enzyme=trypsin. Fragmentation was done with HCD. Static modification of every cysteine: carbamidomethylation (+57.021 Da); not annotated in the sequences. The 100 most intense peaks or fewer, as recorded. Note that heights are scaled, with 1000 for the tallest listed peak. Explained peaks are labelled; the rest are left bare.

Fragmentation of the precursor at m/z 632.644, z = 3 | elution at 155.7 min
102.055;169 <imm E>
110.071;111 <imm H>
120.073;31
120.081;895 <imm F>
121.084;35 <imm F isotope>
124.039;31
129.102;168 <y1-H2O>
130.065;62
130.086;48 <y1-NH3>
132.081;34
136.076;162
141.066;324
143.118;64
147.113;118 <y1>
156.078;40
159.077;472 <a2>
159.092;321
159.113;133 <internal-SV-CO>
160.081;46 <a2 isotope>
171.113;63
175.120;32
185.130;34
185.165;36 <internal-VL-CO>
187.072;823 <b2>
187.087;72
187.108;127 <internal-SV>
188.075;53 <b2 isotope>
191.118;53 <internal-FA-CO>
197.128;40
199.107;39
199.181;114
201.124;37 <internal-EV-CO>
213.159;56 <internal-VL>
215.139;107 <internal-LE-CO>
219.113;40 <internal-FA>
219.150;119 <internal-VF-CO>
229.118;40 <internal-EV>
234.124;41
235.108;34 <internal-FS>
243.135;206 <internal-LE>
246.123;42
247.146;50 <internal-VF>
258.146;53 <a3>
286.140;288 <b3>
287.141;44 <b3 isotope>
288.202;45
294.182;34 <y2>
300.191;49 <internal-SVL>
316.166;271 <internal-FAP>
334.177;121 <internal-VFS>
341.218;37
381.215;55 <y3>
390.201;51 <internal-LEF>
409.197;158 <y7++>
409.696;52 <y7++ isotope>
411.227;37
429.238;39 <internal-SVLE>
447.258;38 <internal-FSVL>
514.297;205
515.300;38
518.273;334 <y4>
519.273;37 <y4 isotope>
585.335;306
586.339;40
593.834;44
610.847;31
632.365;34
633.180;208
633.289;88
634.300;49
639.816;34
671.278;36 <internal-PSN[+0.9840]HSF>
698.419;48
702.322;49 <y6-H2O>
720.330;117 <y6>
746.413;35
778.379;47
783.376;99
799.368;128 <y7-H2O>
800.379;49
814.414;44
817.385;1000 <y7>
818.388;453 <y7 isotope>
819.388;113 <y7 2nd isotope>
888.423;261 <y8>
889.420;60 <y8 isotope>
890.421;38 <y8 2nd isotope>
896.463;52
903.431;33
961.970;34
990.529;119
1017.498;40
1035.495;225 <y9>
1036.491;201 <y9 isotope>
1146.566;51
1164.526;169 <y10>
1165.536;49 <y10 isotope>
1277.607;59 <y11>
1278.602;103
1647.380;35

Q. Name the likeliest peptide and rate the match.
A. GEVFSVLEFAPSN[+0.9840]HSFK
Certainty: very strong, 99%